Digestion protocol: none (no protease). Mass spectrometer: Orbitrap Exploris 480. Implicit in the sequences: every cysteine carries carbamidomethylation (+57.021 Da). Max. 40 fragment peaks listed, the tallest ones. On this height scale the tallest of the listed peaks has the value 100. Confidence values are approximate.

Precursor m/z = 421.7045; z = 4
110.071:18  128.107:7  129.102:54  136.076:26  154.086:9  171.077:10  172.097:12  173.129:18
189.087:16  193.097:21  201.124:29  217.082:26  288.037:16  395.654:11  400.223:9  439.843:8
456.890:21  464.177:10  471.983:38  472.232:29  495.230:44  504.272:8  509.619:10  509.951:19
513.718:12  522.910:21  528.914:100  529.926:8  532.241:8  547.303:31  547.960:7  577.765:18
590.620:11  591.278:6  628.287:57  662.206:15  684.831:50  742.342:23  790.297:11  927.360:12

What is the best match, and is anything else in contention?
VTDLTKVHKECCHG
Match confidence: 99%
Other candidates: nothing close

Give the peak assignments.
imm H 110.071; a2 173.129; internal-TD-CO 189.087; b2 201.124; internal-TD 217.082; y6++ 395.654; y11+++ 456.890; y7++ 464.177; y12+++ 495.230; y8++ 513.718; y13+++ 528.914; y9++ 577.765; y10++ 628.287; y5 662.206; y11++ 684.831; y12++ 742.342; y6 790.297; y7 927.360

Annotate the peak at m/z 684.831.
The ion observed at m/z 684.831 is y11++. It represents the last 11 residues (LTKVHKECCHG), charge 2+.

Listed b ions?
b2.

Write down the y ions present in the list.
y5, y6, y7, y8, y9, y10, y11, y12 and y13.